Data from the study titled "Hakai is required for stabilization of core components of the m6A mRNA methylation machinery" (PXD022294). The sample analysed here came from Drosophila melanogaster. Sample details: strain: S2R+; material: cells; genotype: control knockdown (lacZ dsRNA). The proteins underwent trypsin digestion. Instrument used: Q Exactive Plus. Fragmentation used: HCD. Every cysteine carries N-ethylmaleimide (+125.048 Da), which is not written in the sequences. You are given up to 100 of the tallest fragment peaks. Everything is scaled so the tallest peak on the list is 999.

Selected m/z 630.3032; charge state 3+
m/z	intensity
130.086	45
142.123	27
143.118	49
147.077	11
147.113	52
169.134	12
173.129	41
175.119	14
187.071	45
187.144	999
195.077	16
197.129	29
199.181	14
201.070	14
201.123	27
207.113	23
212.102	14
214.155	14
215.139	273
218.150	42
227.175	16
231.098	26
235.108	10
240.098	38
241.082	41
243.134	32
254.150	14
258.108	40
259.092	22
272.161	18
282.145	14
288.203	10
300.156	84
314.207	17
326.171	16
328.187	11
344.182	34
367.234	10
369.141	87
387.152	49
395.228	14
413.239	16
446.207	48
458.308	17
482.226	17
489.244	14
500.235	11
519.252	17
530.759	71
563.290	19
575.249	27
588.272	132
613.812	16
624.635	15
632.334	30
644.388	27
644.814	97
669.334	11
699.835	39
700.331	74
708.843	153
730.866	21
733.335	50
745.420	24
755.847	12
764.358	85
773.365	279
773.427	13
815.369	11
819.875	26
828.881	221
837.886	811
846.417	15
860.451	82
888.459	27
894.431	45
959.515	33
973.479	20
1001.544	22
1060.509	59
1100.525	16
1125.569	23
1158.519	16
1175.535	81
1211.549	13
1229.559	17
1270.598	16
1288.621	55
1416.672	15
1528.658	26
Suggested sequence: TLEEQIDSLREECAK
Estimated confidence: 0.99
Competing matches: nothing close
Elemental formula: C78H129N21O31S
Share of listed intensity explained: 78%
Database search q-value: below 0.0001
Protein match: Kinesin heavy chain (Khc, P17210)
Neutral mass: 1887.888 Da
Order not shown by the fragments: L9-E11
Fragment ions:
* 147.113 = y1
* 218.150 = y2
* 446.207 = y3
* 575.249 = y4
* 973.479 = y7
* 1060.509 = y8
* 530.759 = y8^2
* 1175.535 = y9
* 588.272 = y9^2
* 1288.621 = y10
* 644.814 = y10^2
* 1416.672 = y11
* 708.843 = y11^2
* 773.365 = y12^2
* 837.886 = y13^2
* 894.431 = y14^2
* 215.139 = b2
* 344.182 = b3
* 130.086 = y1-NH3
* 201.123 = y2-NH3
* 1158.519 = y9-NH3
* 699.835 = y11-H2O^2
* 700.331 = y11-NH3^2
* 764.358 = y12-H2O^2
* 828.881 = y13-H2O^2
* 197.129 = b2-H2O
* 326.171 = b3-H2O
* 187.144 = a2
* 231.098 = int. EE-CO
* 240.098 = int. EQ-H2O
* 241.082 = int. EE-H2O
* 243.134 = int. LE
* 258.108 = int. EQ
* 259.092 = int. EE
* 369.141 = int. EEQ-H2O
* 387.152 = int. EEQ
* 500.235 = int. LEEQ
Probably mixed in: DALVDIIESQR [z=2] - y1 175.119, b2 187.071, b3 300.156, y4 519.252, y5 632.334, y6 745.420, y7 860.451, y8 959.515